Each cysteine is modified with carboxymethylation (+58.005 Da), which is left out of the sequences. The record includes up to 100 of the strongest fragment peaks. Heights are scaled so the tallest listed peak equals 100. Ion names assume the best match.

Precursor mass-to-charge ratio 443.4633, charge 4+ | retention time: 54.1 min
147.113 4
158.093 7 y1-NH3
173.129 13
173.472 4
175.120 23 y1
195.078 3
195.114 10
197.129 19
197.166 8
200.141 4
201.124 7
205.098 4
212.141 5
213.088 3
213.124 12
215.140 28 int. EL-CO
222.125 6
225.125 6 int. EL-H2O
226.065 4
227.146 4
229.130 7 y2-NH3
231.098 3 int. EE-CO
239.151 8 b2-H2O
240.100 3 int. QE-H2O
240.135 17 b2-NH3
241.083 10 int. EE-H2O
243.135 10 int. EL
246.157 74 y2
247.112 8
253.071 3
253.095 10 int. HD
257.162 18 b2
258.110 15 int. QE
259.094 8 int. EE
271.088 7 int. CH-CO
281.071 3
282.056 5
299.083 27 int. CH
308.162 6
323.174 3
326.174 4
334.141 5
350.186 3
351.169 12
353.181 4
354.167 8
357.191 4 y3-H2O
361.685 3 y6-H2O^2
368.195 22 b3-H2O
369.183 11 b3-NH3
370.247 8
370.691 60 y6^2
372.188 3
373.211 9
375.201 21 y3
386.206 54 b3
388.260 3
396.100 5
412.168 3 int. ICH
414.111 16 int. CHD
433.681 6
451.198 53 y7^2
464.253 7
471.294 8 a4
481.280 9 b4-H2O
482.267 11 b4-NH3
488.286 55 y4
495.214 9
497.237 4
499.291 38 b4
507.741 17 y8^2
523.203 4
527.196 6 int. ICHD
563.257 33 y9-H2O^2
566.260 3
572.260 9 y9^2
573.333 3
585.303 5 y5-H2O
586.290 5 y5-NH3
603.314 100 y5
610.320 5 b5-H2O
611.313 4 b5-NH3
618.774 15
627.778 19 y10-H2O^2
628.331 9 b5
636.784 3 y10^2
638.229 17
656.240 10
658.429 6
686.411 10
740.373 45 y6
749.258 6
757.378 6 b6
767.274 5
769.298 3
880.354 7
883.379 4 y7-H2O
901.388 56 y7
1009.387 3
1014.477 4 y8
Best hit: KQELEEICHDLEAR
Chance of being right: 0.99
Modified residues: only the fixed ones
Monoisotopic mass: 1769.8254 Da
Precursor mass error: -0.7 ppm
Cleavages seen: 12 of 13
Protein's organism: Mus musculus
Neutral mass: 1769.824 Da
Order not shown by the fragments: K1-Q2

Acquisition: Sample species: Mus musculus. Experimental condition: material: CD4+ T cells. The digest was prepared with trypsin. Spectra from Orbitrap Fusion.